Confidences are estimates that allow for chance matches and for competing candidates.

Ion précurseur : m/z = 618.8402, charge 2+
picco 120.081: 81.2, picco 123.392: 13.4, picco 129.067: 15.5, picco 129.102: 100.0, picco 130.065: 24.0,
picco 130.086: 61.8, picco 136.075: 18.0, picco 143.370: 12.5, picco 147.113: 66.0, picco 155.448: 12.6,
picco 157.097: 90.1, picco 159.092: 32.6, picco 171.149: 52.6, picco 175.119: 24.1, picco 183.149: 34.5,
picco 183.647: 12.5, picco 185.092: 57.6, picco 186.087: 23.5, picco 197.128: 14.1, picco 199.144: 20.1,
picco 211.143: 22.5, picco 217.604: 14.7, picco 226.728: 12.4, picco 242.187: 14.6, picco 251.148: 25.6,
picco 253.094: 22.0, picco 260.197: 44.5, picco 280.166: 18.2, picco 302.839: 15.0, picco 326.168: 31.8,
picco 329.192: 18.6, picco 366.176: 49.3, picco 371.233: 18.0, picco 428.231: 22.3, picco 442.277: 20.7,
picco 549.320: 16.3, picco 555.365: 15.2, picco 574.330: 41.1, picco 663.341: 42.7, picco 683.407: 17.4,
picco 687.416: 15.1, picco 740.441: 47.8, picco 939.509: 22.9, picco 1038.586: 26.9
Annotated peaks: y1 +K 147.113, y2 +L 260.197, y4 +WQ 574.330, y5 +L 687.416, y7 +DH 939.509, b2 +SP 185.092, b6 663.341, y1-H2O 129.102, y1-NH3 130.086, y2-H2O 242.187, y3-NH3 371.233, b3-H2O 280.166, a2 157.097, int. PLD 326.168, int. LDH 366.176, int. LWQ 428.231, imm. W 159.092
Peptide call: SPLDHLWQLK (prob. 0.99)
Modified residues: none | Formula: C58H89N15O15 | Calculated mass: 1235.6663 Da | Precursor mass error: -0.3 ppm | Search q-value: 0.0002 | Species: Proteus mirabilis | Precursor neutral mass: 1235.666 Da | Order taken from the database: S1-P2, D4-H5, W7-Q8

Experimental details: The study's record names Candida albicans and Proteus mirabilis HI4320. The sample: strain: HI4320; medium: KBM cell culture medium; treatment: none (unconditioned medium); time: 5 h. The peptides result from digestion with trypsin. Measurements were performed with Q Exactive HF as the instrument.